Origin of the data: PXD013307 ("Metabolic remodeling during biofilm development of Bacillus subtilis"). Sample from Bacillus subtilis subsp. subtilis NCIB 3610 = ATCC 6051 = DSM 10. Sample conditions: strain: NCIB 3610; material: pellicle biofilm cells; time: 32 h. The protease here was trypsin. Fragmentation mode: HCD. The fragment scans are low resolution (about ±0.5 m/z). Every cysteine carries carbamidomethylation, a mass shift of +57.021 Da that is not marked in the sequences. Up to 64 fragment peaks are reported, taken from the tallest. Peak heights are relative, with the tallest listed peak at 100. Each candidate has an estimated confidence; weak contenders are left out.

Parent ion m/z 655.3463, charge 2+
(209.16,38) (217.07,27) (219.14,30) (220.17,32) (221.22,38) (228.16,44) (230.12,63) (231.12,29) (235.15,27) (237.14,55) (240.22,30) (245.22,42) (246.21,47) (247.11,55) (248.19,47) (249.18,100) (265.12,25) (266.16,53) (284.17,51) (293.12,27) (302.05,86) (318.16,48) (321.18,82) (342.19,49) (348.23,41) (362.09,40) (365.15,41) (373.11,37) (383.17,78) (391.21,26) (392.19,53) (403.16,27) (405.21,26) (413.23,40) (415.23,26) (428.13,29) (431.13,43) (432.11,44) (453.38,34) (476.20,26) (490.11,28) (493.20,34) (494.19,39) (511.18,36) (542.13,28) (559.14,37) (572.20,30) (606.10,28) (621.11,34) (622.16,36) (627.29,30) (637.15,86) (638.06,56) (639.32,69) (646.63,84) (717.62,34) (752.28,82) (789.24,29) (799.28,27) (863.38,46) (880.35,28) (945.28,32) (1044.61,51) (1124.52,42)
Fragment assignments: 266.16 (b2), 284.17 (y2), 348.23 (b3-NH3), 365.15 (b3), 405.21 (b4-NH3), 415.23 (y3), 646.63 (parent-H2O++), 789.24 (y7), 945.28 (y9), 1044.61 (y10)
Ranked matches:
1. QHVGVFAGVMHK: 0.95
Mods: none
Formula: C59H92N18O14S
Calculated mass: 1308.6761 Da
Precursor error: +1.5 ppm
Share of listed intensity explained: 16%
Bond coverage: 5 of 11
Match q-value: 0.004
Neutral mass: 1308.678 Da
Order not shown by the fragments: Q1-H2, G4-V5, F6-V9, H11-K12